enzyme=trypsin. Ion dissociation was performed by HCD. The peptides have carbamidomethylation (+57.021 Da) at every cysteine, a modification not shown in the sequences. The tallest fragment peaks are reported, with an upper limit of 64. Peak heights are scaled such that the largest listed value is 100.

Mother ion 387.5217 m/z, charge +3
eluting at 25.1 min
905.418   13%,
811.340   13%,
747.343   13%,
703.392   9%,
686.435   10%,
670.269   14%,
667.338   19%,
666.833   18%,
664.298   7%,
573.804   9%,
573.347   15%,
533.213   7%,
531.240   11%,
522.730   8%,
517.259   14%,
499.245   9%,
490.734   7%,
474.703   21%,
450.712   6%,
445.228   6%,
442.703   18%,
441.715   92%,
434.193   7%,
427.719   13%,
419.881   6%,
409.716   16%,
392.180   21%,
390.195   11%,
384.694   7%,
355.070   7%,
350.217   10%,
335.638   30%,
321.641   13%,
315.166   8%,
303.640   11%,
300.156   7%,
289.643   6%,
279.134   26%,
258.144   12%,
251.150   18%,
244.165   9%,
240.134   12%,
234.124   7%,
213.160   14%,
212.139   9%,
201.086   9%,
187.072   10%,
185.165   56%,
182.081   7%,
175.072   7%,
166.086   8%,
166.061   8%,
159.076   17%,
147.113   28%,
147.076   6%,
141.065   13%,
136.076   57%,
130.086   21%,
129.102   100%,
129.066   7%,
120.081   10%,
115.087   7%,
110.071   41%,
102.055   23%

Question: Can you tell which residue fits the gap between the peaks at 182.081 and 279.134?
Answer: For a gap of 97.053, the match is proline (P), with residue mass 97.053.

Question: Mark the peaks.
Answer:
182.081 → y1 +Y
279.134 → y2 +P
664.298 → y5 +DRN
811.340 → y6 +M[+15.9949]
474.703 → y7++ +H
531.240 → y8++ +L
213.160 → b2 +VL
350.217 → b3 +H
384.694 → b6++ +M[+15.9949]DR
441.715 → b7++ +N
747.343 → y6-CH4SO
442.703 → y7-CH4SO++
499.245 → y8-CH4SO++
522.730 → y8-NH3++
185.165 → a2
533.213 → internal M[+15.9949]DRN
110.071 → imm. H
136.076 → imm. Y

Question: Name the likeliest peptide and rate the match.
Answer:
1. VLHM[+15.9949]DRNPY: very strong, 99%

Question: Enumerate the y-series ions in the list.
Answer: y1, y2, y5, y6, y7 and y8.